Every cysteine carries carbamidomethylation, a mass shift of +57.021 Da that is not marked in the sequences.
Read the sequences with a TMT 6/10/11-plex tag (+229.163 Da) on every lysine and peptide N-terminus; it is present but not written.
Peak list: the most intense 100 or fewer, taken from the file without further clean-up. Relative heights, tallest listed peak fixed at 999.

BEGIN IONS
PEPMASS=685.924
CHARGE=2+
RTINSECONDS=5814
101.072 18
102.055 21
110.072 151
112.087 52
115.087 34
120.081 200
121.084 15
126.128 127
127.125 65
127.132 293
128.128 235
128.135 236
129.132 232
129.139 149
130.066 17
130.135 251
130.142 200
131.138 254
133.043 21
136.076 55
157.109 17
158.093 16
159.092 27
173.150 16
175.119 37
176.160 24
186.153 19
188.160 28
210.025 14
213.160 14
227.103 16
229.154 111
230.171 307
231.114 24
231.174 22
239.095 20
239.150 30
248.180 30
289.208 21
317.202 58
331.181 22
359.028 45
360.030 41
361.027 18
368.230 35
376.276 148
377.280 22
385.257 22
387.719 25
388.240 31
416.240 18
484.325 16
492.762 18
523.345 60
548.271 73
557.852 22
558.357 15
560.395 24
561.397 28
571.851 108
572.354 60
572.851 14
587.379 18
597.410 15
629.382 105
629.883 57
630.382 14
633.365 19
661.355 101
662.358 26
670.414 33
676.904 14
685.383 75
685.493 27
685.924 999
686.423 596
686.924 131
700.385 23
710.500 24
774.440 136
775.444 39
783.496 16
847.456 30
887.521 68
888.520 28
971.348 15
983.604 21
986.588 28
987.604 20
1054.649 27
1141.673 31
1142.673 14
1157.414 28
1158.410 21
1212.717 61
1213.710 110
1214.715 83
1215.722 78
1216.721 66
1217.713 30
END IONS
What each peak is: 112.087 is imm R-NH3; 126.128 is reporter ion; 127.125 is reporter ion; 127.132 is reporter ion; 128.128 is reporter ion; 128.135 is reporter ion; 129.132 is reporter ion; 129.139 is reporter ion; 130.135 is reporter ion; 130.142 is reporter ion; 131.138 is reporter ion; 133.043 is imm C(cam); 229.154 is y2; 230.171 is tag ion; 231.174 is tag ion 13C; 289.208 is a1; 317.202 is b1; 368.230 is y3-NH3; 385.257 is y3; 388.240 is b2; 484.325 is y4; 548.271 is b3; 571.851 is b8++; 572.354 is b8++ 13C; 572.851 is b8++ 13C2; 597.410 is y5; 633.365 is a4; 661.355 is b4; 662.358 is b4 13C; 685.924 is precursor++; 686.423 is precursor++ 13C; 686.924 is precursor++ 13C2; 710.500 is y6; 774.440 is b5; 775.444 is b5 13C; 887.521 is b6; 888.520 is b6 13C; 983.604 is y8; 986.588 is b7; 1054.649 is y9
Likeliest peptide: SACLLLVRPL
Assignment confidence: 99%
Formula: C59[13C]4H112N15[15N]O15S; Share of listed intensity explained: 69%; Backbone bonds with an ion: 8 of 9; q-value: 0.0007; Source protein: Angiotensinogen (AGT, A0A8C0NFU3); Protein positions: 392-401; Measured neutral mass: 1369.833 Da; Residues whose order the peaks leave open: P9-L10

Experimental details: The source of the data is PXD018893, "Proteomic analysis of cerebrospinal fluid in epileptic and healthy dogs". Sample organism: Canis lupus familiaris. Recorded for this sample: material: cerebrospinal fluid. Proteins were cut into peptides with trypsin. Instrument for these spectra: Q Exactive Plus.